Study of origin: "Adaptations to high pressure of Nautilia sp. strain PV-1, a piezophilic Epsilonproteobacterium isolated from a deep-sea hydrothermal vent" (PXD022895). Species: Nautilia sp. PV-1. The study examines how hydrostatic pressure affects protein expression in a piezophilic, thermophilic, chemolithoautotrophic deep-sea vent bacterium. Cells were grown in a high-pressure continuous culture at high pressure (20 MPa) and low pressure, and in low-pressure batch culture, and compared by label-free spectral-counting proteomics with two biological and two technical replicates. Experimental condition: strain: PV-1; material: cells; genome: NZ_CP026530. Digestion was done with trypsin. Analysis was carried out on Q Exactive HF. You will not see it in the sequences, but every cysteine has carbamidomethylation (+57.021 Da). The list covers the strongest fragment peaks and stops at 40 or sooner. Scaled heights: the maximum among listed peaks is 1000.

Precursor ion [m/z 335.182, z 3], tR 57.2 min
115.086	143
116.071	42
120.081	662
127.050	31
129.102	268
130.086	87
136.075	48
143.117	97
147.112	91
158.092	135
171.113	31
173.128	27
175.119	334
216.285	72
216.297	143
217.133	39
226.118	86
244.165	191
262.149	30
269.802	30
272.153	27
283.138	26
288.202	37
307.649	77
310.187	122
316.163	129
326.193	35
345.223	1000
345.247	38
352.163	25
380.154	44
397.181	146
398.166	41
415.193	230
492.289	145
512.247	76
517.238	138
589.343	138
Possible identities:
- GNKDPFGLR: 99%
Elemental formula: C44H70N14O13 | Intensity explained: 61% | Bond coverage: 5 of 8 | Precursor neutral mass: 1002.524 Da
Fragment ions: 120.081: imm F; 143.117: internal GL-CO; 158.092: y1-NH3; 171.113: internal GL; 175.119: y1; 283.138: b3-NH3; 288.202: y2; 345.223: y3; 397.181: b4-H2O; 398.166: b4-NH3; 415.193: b4; 492.289: y4; 512.247: b5; 589.343: y5